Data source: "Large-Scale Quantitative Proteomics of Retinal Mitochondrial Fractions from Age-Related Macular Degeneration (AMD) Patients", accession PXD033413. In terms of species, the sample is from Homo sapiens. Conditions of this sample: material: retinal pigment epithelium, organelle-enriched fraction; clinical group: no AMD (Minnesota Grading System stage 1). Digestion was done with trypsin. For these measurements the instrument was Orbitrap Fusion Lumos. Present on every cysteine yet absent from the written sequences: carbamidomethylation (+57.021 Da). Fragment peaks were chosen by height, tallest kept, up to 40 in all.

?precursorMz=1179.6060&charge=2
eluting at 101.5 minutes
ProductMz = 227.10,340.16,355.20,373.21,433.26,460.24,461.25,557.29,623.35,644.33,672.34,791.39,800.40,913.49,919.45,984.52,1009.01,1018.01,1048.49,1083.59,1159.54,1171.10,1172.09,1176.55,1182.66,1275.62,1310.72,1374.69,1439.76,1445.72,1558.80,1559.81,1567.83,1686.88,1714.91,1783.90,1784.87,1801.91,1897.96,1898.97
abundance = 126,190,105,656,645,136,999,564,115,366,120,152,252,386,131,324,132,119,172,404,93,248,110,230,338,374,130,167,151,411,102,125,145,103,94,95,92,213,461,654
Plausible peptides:
1. [Gln->pyro-Glu]-QVIHPNQIAVVQEQFSPSPEK (very strong, 99%)
PTMs: cyclisation to pyroglutamate on the N-terminus | Calculated monoisotopic mass: 2357.2016 Da | Mass error: -1.7 ppm | Bond coverage: 15 of 20 | Source protein: Citramalyl-CoA lyase, mitochondrial (CLYBL, Q8N0X4) | Location: 270-290 | Residues the ladder does not order: Q1-I3, P5-N6, P19-K21
Assignments: 227.10 [int. PE] | 340.16 [int. PNQ] | 355.20 [y3-H2O] | 373.21 [y3] | 433.26 [a4] | 460.24 [y4] | 461.25 [b4] | 557.29 [y5] | 623.35 [int. PNQIAV] | 644.33 [y6] | 672.34 [b6] | 791.39 [y7] | 800.40 [b7] | 913.49 [b8] | 919.45 [y8] | 984.52 [b9] | 1009.01 [y18-H2O++] | 1018.01 [y18++] | 1048.49 [y9] | 1083.59 [b10] | 1171.10 [precursor-NH3++] | 1176.55 [y10] | 1182.66 [b11] | 1275.62 [y11] | 1310.72 [b12] | 1374.69 [y12] | 1439.76 [b13] | 1445.72 [y13] | 1558.80 [y14] | 1559.81 [y14 M+1] | 1567.83 [b14] | 1783.90 [b16-H2O] | 1801.91 [b16] | 1897.96 [y17] | 1898.97 [b17]